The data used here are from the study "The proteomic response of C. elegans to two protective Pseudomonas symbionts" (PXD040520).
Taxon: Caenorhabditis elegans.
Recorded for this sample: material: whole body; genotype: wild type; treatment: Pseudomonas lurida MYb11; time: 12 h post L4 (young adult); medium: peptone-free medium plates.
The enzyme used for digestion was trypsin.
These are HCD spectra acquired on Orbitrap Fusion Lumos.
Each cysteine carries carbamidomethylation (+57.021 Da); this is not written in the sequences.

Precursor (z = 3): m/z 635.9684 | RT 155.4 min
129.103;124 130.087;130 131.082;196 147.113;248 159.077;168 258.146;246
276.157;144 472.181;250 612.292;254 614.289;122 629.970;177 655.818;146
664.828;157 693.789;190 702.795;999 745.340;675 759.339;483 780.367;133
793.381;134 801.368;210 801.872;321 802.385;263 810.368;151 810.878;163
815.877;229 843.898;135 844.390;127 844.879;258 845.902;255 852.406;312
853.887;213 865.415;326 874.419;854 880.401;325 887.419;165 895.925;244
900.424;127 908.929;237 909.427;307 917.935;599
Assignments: y1-H2O = 129.103 | y1-NH3 = 130.087 | a2 = 131.082 | y1 = 147.113 | b2 = 159.077 | y2-H2O = 258.146 | y2 = 276.157 | y16^3+ = 612.292 | precursor-H2O^3+ = 629.970 | y11-H2O^2+ = 655.818 | y11^2+ = 664.828 | b8-NH3 = 759.339 | y13-H2O^2+ = 793.381 | y13^2+ = 802.385 | y14^2+ = 845.902 | y15-H2O^2+ = 865.415 | y15^2+ = 874.419 | y16-H2O^2+ = 908.929 | y16-NH3^2+ = 909.427 | y16^2+ = 917.935
Call: ASGSFQPTEFLSNLLEK with a calcium ion in place of two protons (+37.947 Da); the site is not settled 40%
Neutral mass: 1904.883 Da